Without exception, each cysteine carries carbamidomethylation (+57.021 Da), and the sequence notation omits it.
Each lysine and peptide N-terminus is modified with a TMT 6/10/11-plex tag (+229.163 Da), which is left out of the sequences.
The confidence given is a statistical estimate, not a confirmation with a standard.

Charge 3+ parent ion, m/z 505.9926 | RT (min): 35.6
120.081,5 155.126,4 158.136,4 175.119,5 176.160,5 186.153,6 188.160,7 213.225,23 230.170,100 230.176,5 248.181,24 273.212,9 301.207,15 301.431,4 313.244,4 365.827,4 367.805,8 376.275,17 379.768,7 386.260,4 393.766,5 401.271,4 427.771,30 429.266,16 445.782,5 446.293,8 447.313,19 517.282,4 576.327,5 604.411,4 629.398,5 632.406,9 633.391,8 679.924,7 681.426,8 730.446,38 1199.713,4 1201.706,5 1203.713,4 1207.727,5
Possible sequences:
- AQKPWAK (99%)
PTMs: only the fixed ones; Calculated mass: 1514.9542 Da; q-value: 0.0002; Measured neutral mass: 1514.956 Da; Residues the ladder does not order: none
Peak assignments:
120.081,5(unassigned) 155.126,4(unassigned) 158.136,4(unassigned) 175.119,5(unassigned) 176.160,5(unassigned) 186.153,6(unassigned) 188.160,7(unassigned) 213.225,23(unassigned) 230.170,100(cleaved tag) 230.176,5(unassigned) 248.181,24(unassigned) 273.212,9(a1) 301.207,15(b1) 301.431,4(unassigned) 313.244,4(unassigned) 365.827,4(unassigned) 367.805,8(unassigned) 376.275,17(y1) 379.768,7(unassigned) 386.260,4(unassigned) 393.766,5(b3^2) 401.271,4(a2) 427.771,30(unassigned) 429.266,16(b2) 445.782,5(unassigned) 446.293,8(unassigned) 447.313,19(y2) 517.282,4(unassigned) 576.327,5(unassigned) 604.411,4(unassigned) 629.398,5(unassigned) 632.406,9(unassigned) 633.391,8(y3) 679.924,7(unassigned) 681.426,8(unassigned) 730.446,38(y4) 1199.713,4(unassigned) 1201.706,5(unassigned) 1203.713,4(unassigned) 1207.727,5(unassigned)

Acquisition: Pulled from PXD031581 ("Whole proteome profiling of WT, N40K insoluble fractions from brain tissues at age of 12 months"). Sample source (organism): Mus musculus. Sample details: run type: fraction series; material: hippocampus; time: 12 months of age; extract: RIPA-insoluble fraction (8 M urea, 2% SDS); tmt mix: wild type and N40K transgenic; fraction: 35. Proteins were proteolysed with trypsin. MS/MS on Q Exactive HF, fragmentation by HCD.